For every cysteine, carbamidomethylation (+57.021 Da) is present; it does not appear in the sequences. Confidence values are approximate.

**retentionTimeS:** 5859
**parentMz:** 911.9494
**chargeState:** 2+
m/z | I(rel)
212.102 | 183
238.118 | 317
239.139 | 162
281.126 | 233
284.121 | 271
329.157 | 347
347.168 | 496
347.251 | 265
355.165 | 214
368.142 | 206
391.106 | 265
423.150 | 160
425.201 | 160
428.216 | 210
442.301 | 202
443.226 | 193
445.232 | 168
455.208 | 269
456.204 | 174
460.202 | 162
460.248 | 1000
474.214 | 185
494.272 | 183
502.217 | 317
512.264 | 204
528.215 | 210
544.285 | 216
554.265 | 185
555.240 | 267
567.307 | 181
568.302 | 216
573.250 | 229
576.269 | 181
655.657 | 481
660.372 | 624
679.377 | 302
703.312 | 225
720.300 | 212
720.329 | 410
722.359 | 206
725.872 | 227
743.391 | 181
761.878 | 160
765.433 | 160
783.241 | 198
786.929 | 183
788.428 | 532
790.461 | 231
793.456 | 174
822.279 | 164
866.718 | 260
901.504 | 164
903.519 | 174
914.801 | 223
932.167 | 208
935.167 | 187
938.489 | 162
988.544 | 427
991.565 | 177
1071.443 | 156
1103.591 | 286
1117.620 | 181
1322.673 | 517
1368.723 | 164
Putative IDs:
* ETAAEAFDSLQSILGDR (0.99)
Modifications: none
Monoisotopic mass: 1821.8745 Da
Error: +5.4 ppm
Cleavages seen: 10 of 16
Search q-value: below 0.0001
Protein: eIF-2-alpha kinase activator gcn1 (gcn1, Q10105)
Residues: 2004-2020
Taxon: Schizosaccharomyces pombe
Order taken from the database: E1-A4, S12-I13, G15-R17
Fragment annotation: 347.168 y3, 460.248 y4, 660.372 y6, 788.428 y7, 901.504 y8, 988.544 y9, 725.872 y13++, 502.217 b5, 573.250 b6, 720.329 b7, 329.157 y3-H2O, 443.226 y4-NH3, 284.121 b3-H2O, 355.165 b4-H2O, 555.240 b6-H2O

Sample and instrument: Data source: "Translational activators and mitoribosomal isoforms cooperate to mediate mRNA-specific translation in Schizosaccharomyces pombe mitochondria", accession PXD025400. The sample was obtained from Schizosaccharomyces pombe 927. Recorded for this sample: material: mitochondria; extract: anti-cMyc immunoprecipitate. Digestion was done with trypsin. Run on timsTOF Pro.